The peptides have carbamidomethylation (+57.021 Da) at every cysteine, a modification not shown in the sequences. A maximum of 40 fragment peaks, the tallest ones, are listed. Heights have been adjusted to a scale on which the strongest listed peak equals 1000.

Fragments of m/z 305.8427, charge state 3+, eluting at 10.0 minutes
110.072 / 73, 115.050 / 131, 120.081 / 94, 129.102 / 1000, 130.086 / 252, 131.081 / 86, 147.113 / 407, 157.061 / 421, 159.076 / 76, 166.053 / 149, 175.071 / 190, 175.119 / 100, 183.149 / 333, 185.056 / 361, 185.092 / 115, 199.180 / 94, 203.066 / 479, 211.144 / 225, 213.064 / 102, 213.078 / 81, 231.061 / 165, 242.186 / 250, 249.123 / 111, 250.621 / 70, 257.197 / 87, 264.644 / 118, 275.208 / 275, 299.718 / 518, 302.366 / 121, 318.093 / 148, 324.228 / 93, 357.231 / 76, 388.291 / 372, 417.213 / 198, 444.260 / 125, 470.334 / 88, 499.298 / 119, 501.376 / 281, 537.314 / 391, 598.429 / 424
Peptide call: SDDPIIKK (prob. 99%)
Modified residues: none | Calculated mass: 914.5073 Da | Precursor error: -1.1 ppm | Bonds covered: 6 of 7 | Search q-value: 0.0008 | Observed mass: 914.506 Da | Order not fixed by the main ion series: S1-D2
Peaks accounted for:
  147.113 y1
  275.208 y2
  388.291 y3
  501.376 y4
  598.429 y5
  299.718 y5^2
  357.231 y6^2
  203.066 b2
  318.093 b3
  129.102 y1-H2O
  130.086 y1-NH3
  257.197 y2-H2O
  185.056 b2-H2O
  175.071 a2
  183.149 int. PI-CO
  211.144 int. PI
  231.061 int. DD
  242.186 int. IK
  324.228 int. PII

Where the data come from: Biological source: Legionella pneumophila. The protease here was trypsin. Fragmentation: HCD; instrument: Q Exactive.